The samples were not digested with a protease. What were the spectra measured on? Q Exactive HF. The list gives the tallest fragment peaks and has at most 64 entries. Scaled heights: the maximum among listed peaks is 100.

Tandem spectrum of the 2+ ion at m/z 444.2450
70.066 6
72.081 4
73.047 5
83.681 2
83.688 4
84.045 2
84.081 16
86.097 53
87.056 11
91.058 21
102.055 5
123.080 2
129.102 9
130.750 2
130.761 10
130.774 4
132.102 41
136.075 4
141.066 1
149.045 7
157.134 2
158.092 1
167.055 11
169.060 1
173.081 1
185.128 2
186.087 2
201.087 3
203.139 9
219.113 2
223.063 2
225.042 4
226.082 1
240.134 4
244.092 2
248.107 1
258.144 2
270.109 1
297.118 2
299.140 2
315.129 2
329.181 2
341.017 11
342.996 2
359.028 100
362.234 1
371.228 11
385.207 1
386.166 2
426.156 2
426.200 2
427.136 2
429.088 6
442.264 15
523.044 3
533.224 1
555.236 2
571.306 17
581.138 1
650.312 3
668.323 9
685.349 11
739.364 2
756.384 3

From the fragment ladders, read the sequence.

The neutral mass of the precursor (m/z 444.2450, 2+) is 886.475 Da.

b ions, from the N-terminus, starting at a proton (1.007):
b2 258.144: +257.137 = a gap that fits E + K, or R + T (order open)
b3 371.228: +113.084 = L/I
b4 442.264: +71.036 = A
b5 571.306: +129.042 = E
b6 685.349: +114.043 = N
b7 756.384: +71.035 = A
Gap between the last b ion and the whole peptide (MH+, less water): 113.09 = L/I

What the steps support is {257.137}LAENAL; they leave the rest open. Each L may be isoleucine.

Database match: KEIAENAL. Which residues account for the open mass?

257.137 = KE (calculated 257.138)
The whole peptide comes to 886.476 Da, against 886.475 measured.

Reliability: confident, 99%
Annotated peaks:
| m/z | ion |
|---|---|
| 132.10 | y1 |
| 203.14 | y2 |
| 258.14 | b2 |
| 371.23 | b3 |
| 442.26 | b4 |
| 571.31 | b5 |
| 685.35 | b6 |
| 756.38 | b7 |
| 185.13 | y2-18 |
| 240.13 | b2-18 |
| 668.32 | b6-17 |
| 739.36 | b7-17 |
| 297.12 | int AEN-18 |
| 315.13 | int AEN |
| 386.17 | int AENA |
| 84.05 | imm E-18 |
| 84.08 | imm K-17 |
| 86.10 | imm L/I |
| 87.06 | imm N |
| 102.06 | imm E |